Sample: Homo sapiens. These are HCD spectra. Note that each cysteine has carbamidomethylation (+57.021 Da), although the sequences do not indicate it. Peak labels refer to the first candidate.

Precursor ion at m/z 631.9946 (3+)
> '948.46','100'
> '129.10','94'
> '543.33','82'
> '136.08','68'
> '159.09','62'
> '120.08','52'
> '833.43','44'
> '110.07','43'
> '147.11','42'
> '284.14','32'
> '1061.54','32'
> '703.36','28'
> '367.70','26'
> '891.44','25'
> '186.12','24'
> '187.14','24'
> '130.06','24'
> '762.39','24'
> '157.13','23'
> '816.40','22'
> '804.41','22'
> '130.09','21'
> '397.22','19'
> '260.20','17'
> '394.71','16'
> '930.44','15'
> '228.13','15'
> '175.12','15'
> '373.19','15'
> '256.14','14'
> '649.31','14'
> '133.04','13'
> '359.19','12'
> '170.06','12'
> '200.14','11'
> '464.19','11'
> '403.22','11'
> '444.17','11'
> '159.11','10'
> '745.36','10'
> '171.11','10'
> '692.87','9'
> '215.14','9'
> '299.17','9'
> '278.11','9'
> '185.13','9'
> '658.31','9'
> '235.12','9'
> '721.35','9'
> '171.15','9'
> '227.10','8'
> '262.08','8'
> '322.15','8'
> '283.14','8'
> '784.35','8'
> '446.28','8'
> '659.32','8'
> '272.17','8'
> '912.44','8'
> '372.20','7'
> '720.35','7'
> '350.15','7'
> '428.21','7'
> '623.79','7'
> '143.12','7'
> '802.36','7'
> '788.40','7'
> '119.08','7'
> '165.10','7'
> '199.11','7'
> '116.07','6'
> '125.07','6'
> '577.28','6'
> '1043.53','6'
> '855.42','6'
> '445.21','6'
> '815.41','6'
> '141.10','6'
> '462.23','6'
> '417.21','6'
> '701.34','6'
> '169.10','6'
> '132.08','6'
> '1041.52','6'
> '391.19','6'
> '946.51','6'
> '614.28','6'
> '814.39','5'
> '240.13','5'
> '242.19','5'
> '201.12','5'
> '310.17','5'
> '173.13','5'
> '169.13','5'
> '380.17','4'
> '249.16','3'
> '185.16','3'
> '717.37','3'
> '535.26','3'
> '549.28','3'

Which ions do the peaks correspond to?
948.46 [y8], 129.10 [y1-H2O], 543.33 [y4], 136.08 [immonium Y], 159.09 [immonium W], 833.43 [b7], 147.11 [y1], 284.14 [int. PW], 1061.54 [y9], 703.36 [y5], 891.44 [y7], 186.12 [b2], 762.39 [b6], 157.13 [int. LA-CO], 816.40 [b7-NH3], 804.41 [y6], 130.09 [y1-NH3], 397.22 [int. PWL], 260.20 [y2], 930.44 [y8-H2O], 228.13 [int. NL], 373.19 [b6-NH3 2+], 256.14 [int. PW-CO], 649.31 [b5], 133.04 [immonium C(cam)], 359.19 [int. IGST], 200.14 [int. NL-CO], 464.19 [int. WYN], 444.17 [int. CPW], 745.36 [b6-NH3], 171.11 [int. IG], 299.17 [int. NLA], 278.11 [int. YN], 185.13 [int. LA], 262.08 [int. TC], 322.15 [int. WY-CO], 446.28 [y3], 372.20 [b3], 350.15 [int. WY], 143.12 [int. IG-CO], 577.28 [int. WYNL], 1043.53 [y9-H2O], 815.41 [b7-H2O], 462.23 [int. YNLA], 417.21 [b7 2+], 169.10 [b2-NH3], 391.19 [int. YNL], 946.51 [b8], 242.19 [y2-H2O], 535.26 [b4]

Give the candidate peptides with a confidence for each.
{"GKWYNLAIGSTCPWLK": 0.99}

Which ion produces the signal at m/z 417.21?
Ion: b7 2+. m/z: 417.21. Corresponds to the first 7 residues (GKWYNLA), charge 2+.